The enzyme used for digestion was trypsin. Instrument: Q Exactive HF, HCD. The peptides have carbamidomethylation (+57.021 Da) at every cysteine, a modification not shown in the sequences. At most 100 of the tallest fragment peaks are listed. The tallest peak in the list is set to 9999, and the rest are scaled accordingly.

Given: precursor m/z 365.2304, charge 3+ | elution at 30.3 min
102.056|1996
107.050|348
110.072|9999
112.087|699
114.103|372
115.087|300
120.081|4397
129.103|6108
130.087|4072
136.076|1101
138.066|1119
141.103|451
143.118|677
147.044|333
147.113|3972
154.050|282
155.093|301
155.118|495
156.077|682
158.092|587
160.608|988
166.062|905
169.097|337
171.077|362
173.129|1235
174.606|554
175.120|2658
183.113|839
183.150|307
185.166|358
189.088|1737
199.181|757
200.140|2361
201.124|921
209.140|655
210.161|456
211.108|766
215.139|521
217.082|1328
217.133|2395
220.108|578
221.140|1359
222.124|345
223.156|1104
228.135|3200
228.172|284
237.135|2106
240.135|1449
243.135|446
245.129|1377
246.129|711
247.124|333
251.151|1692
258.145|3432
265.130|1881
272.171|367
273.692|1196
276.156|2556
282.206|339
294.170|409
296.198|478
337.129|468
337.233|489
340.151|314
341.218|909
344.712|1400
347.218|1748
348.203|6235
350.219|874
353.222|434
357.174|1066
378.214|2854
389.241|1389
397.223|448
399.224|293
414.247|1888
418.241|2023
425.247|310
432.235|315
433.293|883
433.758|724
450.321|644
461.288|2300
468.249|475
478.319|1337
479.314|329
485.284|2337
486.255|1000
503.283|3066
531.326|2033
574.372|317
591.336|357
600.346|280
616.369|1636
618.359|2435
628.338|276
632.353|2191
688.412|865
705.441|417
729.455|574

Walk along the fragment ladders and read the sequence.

Since the precursor at m/z 365.2304 has charge 3+, its neutral mass is 1092.669 Da.

y series, C-terminal residue first, counted from water plus a proton (19.018):
y1 147.113: +128.095 = K
y2 276.156: +129.043 = E
y3 389.241: +113.085 = L/I
y4 503.283: +114.042 = N
y5 616.369: +113.086 = L/I
y6 729.455: +113.086 = L/I
Last y ion to MH+: 364.22 = an unread stretch

From a start of one proton (1.007), the b ions read from the N-terminal end:
b2 228.172: +227.165 = a mass that would fit K + V
b4 478.319: +250.147 = a mass that would fit H + L/I
b6 705.441: +227.122 = a mass that would fit A + R, or L/I + N, or Q + V
Whole peptide (MH+, less water) minus the last b ion: 370.23 = an unread stretch

Joining the ladders at b 228.172 and y 729.455: 137.06 = H

Result: <gap 227.165>HLLNLEK, incomplete where a mass is shown. L = Leu or Ile.

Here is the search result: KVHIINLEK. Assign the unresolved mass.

KV accounts for the 227.165 gap (calc. 227.163).
Total: 1092.666 Da calculated, 1092.669 Da from the precursor.

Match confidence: secure
Fragment matches:
- 147.113: y1
- 276.156: y2
- 389.241: y3
- 503.283: y4
- 616.369: y5
- 729.455: y6
- 433.758: y7^2
- 228.172: b2
- 478.319: b4
- 296.198: b5^2
- 705.441: b6
- 353.222: b6^2
- 129.103: y1-H2O
- 130.087: y1-NH3
- 258.145: y2-H2O
- 486.255: y4-NH3
- 425.247: y7-NH3^2
- 210.161: b2-H2O
- 347.218: b3-H2O
- 348.203: b3-NH3
- 174.606: b3-NH3^2
- 461.288: b4-NH3
- 574.372: b5-NH3
- 688.412: b6-NH3
- 344.712: b6-NH3^2
- 337.233: a3
- 450.321: a4
- 341.218: IIN internal
- 350.219: VHI internal
- 102.056: Imm-E
- 110.072: Imm-H